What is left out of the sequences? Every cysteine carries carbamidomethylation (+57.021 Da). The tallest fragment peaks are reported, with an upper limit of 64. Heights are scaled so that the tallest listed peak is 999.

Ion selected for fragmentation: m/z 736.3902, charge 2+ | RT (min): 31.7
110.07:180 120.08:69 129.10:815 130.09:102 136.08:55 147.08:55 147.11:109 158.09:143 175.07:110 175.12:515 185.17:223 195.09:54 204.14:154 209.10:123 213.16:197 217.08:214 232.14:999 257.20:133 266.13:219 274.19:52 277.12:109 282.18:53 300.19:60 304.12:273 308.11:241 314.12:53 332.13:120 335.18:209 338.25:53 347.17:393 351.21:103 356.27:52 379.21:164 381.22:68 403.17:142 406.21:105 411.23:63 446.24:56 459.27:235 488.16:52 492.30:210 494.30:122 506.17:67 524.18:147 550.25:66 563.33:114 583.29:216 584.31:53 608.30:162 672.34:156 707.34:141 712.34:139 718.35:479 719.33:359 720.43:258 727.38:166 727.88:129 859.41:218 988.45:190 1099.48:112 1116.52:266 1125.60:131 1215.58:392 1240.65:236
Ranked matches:
1) KKVQEFEHVN[+0.9840]GR (very strong)
PTMs: deamidation on N10
Elemental formula: C64H102N20O20
Error: +5.4 ppm
Explained intensity: 45%
Bonds covered: 11 of 11
Measured neutral mass: 1470.766 Da
Marked peaks:
ion	m/z
y2	232.14
y1	175.12
y3	347.17
y10	1215.58
y9	1116.52
b10	1240.65
y7	859.41
y5	583.29
y8	988.45
imm H	110.07
precursor-H2O^2+	727.38
y10^2+	608.30
y11^2+	672.34
y1-NH3	158.09
y6	712.34
b2	257.20
b9	1125.60
precursor-NH3^2+	727.88
y9-NH3	1099.48
int(EF)	277.12
imm F	120.08
y9-NH3^2+	550.25
y4	446.24
b3-H2O	338.25
b3	356.27

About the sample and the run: Source species: Homo sapiens. Sample details: material: cell line; strain: IOSE397. The proteins had been digested by trypsin. Fragmented using HCD.